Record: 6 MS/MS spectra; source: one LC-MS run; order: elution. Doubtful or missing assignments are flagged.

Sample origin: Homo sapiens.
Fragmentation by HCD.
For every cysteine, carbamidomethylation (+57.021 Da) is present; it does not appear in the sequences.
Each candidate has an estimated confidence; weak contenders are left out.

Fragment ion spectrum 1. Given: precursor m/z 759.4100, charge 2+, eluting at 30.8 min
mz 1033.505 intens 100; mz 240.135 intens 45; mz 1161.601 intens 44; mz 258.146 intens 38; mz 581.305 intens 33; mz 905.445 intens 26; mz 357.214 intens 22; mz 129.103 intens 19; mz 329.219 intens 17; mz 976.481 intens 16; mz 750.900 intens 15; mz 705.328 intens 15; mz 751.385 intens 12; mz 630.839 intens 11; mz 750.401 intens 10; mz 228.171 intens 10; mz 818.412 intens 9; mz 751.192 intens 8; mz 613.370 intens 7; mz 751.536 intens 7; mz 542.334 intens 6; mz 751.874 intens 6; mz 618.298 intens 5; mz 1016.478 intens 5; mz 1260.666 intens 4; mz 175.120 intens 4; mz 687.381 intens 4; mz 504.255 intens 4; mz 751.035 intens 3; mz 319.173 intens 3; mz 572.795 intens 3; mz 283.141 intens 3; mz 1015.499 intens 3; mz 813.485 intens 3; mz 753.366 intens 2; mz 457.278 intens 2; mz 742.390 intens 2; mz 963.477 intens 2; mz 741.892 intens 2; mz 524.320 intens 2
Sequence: SLRKGASLSNGQGSR [90%]
Mass error: -1.0 ppm
Backbone bonds with an ion: 10 of 14
Species: Homo sapiens
Peaks accounted for:
- 175.12: y1
- 319.17: y3
- 504.26: y5
- 572.80: y12-17^2+
- 581.31: y12^2+
- 618.30: y6
- 705.33: y7
- 750.40: p-18^2+
- 750.90: p-17^2+
- 818.41: y8
- 905.45: y9
- 976.48: y10
- 1015.50: y11-18
- 1016.48: y11-17
- 1033.51: y11
- 1161.60: y12

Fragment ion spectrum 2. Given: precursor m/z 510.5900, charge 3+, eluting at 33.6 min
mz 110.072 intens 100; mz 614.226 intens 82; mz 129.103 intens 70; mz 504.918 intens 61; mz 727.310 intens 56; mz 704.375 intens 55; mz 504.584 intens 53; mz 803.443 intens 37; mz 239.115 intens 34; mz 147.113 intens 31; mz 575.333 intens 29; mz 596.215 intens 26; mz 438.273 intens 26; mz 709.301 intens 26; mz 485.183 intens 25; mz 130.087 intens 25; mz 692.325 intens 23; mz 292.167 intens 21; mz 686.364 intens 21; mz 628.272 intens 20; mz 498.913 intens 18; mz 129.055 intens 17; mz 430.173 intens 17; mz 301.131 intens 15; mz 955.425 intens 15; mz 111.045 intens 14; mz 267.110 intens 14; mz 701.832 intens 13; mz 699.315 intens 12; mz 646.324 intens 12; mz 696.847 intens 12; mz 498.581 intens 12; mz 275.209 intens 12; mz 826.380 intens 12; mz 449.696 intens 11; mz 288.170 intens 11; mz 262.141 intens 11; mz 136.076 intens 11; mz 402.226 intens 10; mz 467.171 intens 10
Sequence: HTMDELVEHYKK [99%]
Mass error: +9.0 ppm
Backbone bonds with an ion: 10 of 11
Species: Homo sapiens
Peaks accounted for:
- 110.07: immonium H
- 129.10: y1-18
- 130.09: y1-17
- 136.08: immonium Y
- 147.11: y1
- 239.12: b2
- 267.11: internal EH
- 275.21: y2
- 288.17: y4^2+
- 292.17: internal YK
- 301.13: internal HY
- 402.23: y6^2+
- 430.17: internal EHY
- 438.27: y3
- 467.17: b4-18
- 485.18: b4
- 504.58: p-18^3+
- 504.92: p-18^3+ M+1
- 575.33: y4
- 596.22: b5-18
- 614.23: b5
- 628.27: b10^2+
- 646.32: y10^2+
- 686.36: y5-18
- 692.33: b11^2+
- 696.85: y11^2+
- 699.32: a6
- 704.38: y5
- 709.30: b6-18
- 727.31: b6
- 803.44: y6
- 826.38: b7
- 955.43: b8

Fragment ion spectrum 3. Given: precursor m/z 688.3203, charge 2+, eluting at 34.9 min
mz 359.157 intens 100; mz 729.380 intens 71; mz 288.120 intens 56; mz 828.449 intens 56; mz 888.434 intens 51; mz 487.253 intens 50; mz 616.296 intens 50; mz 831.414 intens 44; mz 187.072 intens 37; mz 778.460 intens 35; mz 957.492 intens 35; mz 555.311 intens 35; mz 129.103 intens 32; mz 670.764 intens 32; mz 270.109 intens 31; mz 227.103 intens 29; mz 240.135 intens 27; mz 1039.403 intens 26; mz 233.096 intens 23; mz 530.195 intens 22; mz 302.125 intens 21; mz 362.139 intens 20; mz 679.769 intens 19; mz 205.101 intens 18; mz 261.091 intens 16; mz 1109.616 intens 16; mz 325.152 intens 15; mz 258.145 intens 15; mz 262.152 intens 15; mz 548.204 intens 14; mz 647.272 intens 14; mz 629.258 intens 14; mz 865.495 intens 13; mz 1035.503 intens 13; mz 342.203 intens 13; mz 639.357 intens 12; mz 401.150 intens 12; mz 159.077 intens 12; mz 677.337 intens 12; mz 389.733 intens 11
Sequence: GETMEVIEKPEN [90%]
Mass error: -5.6 ppm
Backbone bonds with an ion: 8 of 11
Species: Homo sapiens
Peaks accounted for:
- 159.08: a2
- 187.07: b2
- 205.10: internal TM-28
- 227.10: internal PE
- 233.10: internal TM
- 240.14: internal EK-18
- 258.15: internal EK
- 261.09: internal ME
- 270.11: b3-18
- 288.12: b3
- 342.20: internal EVI
- 359.16: y3
- 362.14: internal ETM
- 401.15: b4-18
- 487.25: y4
- 530.20: b5-18
- 548.20: b5
- 616.30: y5
- 629.26: b6-18
- 647.27: b6
- 729.38: y6
- 828.45: y7
- 957.49: y8

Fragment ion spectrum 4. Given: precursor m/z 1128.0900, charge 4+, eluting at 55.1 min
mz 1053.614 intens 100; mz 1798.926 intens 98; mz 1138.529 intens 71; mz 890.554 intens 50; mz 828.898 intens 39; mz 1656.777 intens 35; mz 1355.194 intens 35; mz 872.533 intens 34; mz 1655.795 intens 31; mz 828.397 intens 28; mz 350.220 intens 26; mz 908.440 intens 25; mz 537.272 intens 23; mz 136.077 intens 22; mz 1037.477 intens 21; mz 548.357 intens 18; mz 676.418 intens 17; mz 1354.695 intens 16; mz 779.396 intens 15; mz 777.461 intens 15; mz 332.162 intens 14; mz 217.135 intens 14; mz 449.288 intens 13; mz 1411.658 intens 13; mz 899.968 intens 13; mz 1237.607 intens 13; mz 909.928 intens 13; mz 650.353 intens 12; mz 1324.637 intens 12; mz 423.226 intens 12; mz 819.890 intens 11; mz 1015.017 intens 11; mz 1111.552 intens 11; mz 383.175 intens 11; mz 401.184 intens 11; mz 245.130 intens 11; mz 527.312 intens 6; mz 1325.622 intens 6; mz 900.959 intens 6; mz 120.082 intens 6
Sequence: (+42.01)-FLSLRKGASLSNGQGSRVLHVVQTLYPFSSVTEEELNFEK [90%]
Mass error: -0.7 ppm
Backbone bonds with an ion: 13 of 39
Species: Homo sapiens
Peaks accounted for:
- 120.08: immonium F
- 136.08: immonium Y
- 332.16: internal PFS
- 350.22: internal VLH
- 423.23: y3
- 449.29: internal VLHV
- 537.27: y4
- 650.35: y5
- 779.40: y6
- 819.89: y14-17^2+
- 828.40: y14^2+
- 828.90: y14^2+ M+1
- 908.44: y7
- 909.93: y15^2+
- 1037.48: y8
- 1138.53: y9
- 1237.61: y10
- 1324.64: y11
- 1354.70: y23^2+
- 1355.19: y23^2+ M+1
- 1411.66: y12
- 1655.80: y14

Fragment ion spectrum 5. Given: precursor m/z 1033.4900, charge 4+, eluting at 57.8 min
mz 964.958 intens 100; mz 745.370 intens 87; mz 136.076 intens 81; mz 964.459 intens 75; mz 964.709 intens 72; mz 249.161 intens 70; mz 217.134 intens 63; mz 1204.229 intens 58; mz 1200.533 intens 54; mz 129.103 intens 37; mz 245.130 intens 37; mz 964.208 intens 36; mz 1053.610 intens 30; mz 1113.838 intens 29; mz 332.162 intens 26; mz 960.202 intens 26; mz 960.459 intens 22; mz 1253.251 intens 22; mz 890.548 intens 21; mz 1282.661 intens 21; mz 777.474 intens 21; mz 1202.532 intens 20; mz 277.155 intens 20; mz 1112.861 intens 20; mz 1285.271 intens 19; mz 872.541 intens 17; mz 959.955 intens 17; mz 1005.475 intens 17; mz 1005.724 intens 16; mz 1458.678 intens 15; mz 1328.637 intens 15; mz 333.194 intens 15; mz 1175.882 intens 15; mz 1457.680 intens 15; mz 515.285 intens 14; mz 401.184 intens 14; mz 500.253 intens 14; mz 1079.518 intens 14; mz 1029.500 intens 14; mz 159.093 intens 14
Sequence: LYPFSSVTEEELNFEKGETMEVIEKPENDPEWWK at M+1 [40%]; LYPFSSVTEEELN(+0.98)FEKGETMEVIEKPENDPEWWK [20%]
Peaks accounted for under the best match:
- 129.10: y1-18
- 136.08: immonium Y
- 159.09: immonium W
- 249.16: a2
- 277.16: b2
- 332.16: internal PFS
- 333.19: y2
- 745.37: y5
- 964.21: y32^4+
- 964.46: y32^4+ M+1
- 964.71: y32^4+ M+2
- 964.96: y32^4+ M+3
- 1112.86: y27^3+
- 1200.53: y9
- 1285.27: y32^3+
- 1328.64: y10
- 1457.68: y11
- 1458.68: y11 M+1

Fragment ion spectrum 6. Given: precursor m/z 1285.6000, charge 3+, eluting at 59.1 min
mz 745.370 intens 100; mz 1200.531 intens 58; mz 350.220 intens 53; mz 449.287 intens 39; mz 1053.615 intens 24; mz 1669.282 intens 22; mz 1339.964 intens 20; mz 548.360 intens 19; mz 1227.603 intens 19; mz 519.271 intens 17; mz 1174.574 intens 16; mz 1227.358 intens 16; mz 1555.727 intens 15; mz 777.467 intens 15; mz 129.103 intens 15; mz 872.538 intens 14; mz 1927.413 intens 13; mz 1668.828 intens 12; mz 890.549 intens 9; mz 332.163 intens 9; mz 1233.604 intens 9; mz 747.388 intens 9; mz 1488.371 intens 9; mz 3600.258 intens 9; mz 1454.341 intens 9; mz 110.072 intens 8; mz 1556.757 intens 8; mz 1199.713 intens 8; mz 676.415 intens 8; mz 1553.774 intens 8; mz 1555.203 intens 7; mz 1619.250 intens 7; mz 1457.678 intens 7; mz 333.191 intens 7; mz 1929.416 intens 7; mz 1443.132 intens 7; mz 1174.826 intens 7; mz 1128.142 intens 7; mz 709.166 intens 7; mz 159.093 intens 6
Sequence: PFSSVTEEELN(+0.98)FEKGETMEVIEKPENDPEWWK [55%]
Peaks accounted for:
- 129.10: y1-18
- 159.09: immonium W
- 332.16: b3
- 333.19: y2
- 519.27: y3
- 745.37: y5
- 1200.53: y9
- 1457.68: y11
- 1555.73: b27^2+
- 1669.28: y27^2+